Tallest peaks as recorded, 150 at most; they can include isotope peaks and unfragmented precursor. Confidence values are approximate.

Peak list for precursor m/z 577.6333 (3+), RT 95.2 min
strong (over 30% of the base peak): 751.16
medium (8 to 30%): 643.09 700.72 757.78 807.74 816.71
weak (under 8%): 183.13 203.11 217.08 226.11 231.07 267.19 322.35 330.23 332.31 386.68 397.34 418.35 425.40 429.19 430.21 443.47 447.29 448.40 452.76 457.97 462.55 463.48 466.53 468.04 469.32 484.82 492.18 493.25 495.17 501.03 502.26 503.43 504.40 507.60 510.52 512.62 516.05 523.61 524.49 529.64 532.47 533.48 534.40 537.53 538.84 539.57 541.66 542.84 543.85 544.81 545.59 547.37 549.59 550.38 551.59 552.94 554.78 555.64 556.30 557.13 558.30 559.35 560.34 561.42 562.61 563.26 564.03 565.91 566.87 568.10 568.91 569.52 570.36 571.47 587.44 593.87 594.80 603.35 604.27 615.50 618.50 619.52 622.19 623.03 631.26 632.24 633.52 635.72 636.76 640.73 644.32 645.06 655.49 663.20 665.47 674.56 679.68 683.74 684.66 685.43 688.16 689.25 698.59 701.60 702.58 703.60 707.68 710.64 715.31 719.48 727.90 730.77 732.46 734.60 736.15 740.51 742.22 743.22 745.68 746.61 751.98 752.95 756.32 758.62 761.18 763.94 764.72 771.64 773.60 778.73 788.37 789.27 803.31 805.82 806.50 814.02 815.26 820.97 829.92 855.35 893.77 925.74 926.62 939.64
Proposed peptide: VMTDPYVGK[+57.0215]LTFFR
Match confidence: 70%
Alternatives: nothing close
Measured neutral mass: 1729.878 Da
What each peak is: 463.48: y7^2; 643.09: y10^2; 700.72: y11^2; 751.16: y12^2; 816.71: y13^2; 231.07: b2; 203.11: a2; 807.74: y13-H2O^2 or y13-NH3^2

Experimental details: Species sampled: Staphylococcus aureus subsp. aureus str. Newman. Sample conditions: strain: Newman; material: cells; medium: chemically defined medium without methionine; treatment: methionine addition after methionine deprivation; dose: 10 mM methionine; time: 240 min after methionine addition; method: Orbitrap Elite, label-free. Proteolytic enzyme: trypsin. Fragmentation by CID. Fragment m/z values are accurate only to about 0.5.